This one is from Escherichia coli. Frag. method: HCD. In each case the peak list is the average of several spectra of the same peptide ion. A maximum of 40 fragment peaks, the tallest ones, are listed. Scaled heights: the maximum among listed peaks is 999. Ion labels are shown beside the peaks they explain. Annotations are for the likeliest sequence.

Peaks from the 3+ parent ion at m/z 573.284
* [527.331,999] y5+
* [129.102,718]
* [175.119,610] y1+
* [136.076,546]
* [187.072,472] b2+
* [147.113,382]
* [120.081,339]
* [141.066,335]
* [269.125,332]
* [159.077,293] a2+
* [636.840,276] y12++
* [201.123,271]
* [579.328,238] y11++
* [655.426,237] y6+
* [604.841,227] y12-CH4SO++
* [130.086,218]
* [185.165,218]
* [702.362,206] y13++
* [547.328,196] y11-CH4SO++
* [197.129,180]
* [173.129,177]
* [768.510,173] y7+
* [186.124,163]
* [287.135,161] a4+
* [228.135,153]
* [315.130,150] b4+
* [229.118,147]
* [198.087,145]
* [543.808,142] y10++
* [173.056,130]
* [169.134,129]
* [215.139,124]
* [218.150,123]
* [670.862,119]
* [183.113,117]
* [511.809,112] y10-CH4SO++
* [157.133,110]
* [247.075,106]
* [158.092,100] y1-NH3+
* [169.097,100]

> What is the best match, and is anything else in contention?
  ADGAMDAGNM[Oxidation]LKPALAR (99%)